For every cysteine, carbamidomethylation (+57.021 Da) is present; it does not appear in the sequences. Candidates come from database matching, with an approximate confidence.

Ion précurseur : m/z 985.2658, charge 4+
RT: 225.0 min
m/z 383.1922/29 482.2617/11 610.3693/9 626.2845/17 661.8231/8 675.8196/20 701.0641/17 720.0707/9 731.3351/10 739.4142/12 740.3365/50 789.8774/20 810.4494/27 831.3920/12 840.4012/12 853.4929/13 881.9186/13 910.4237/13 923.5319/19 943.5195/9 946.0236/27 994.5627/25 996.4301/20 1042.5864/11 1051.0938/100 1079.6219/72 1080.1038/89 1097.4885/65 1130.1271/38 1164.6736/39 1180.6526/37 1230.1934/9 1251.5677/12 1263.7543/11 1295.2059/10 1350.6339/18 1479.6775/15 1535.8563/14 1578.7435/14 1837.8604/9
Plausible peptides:
- TPGHPETFETPGVEVTTGPLGQGISNAVGLAIAEAHLAAK | 90%
Modifications: none; Chemical formula: C174H277N47O57; Theoretical neutral mass: 3937.0221 Da; Mass error: +3.0 ppm; Explained intensity: 78%; Backbone bonds with an ion: 18 of 39; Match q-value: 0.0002; Stretches of unproven order: T1-T10, P11-G12, P19-L20, G21-Q22, G23-I24, S25-A27, G29-L30, A35-K40
Marked peaks: 1051.0938 y22(2+); 1097.4885 b10; 740.3365 b14(2+); 1164.6736 y12; 1130.1271 y24(2+); 1180.6526 y25(2+); 383.1922 int. PGVE; 946.0236 y20(2+); 810.4494 y8; 994.5627 y10; 675.8196 b13(2+); 789.8774 b15(2+); 923.5319 y9; 1350.6339 b13; 626.2845 b12(2+); 701.0641 y22(3+); 1479.6775 b14; 1535.8563 y16; 1578.7435 b15; 881.9186 b17-H2O(2+); 910.4237 b18-H2O(2+); 853.4929 y18(2+); 831.3920 b16-H2O(2+); 739.4142 y7; 840.4012 b16(2+); 1251.5677 b12; 1042.5864 y22-NH3(2+); 1263.7543 y13; 482.2617 int. PGVEV; 731.3351 b14-H2O(2+); 610.3693 y6; 1837.8604 b18; 720.0707 y23(3+); 1230.1934 y26(2+)

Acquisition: Digestion protease: trypsin. Data were collected with HCD fragmentation on Q Exactive.